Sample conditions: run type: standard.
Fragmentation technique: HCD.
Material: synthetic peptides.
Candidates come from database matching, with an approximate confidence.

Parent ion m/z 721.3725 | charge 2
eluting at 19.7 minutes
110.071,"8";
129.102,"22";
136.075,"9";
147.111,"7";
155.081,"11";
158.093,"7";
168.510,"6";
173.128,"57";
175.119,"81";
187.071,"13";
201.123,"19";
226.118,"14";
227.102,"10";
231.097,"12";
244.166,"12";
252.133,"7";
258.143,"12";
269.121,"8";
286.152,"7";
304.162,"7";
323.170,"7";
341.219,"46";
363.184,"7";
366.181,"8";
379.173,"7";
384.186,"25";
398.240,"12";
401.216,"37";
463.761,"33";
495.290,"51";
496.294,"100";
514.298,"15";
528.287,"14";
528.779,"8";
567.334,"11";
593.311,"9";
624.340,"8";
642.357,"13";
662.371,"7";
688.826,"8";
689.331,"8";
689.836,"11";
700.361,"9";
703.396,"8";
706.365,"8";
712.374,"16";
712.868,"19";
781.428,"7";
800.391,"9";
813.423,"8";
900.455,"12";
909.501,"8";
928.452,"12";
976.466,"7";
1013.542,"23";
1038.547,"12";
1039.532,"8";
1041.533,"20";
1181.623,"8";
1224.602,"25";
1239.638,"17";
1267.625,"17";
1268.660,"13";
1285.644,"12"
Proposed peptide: SLGEEQRQLPER (prob. 99%)
Mods: none
Molecular formula: C59H100N20O22
Calculated monoisotopic mass: 1440.7321 Da
Marked peaks: y1 = 175.119 | y2 = 304.162 | y3 = 401.216 | y4 = 514.298 | y5 = 642.357 | y7++ = 463.761 | y8++ = 528.287 | b2 = 201.123 | b3 = 258.143 | b7 = 800.391 | b8 = 928.452 | b9 = 1041.533 | b11 = 1267.625 | y1-NH3 = 158.093 | y2-H2O = 286.152 | y3-NH3 = 384.186 | y4-H2O = 496.294 | y5-H2O = 624.340 | y6-NH3 = 781.428 | y7-NH3 = 909.501 | y8-NH3 = 1038.547 | y10-NH3 = 1224.602 | a2 = 173.128 | a8 = 900.455 | a9 = 1013.542 | a11 = 1239.638 | parent-H2O++ = 712.374 | parent-NH3++ = 712.868 | GE internal = 187.071 | PE internal = 227.102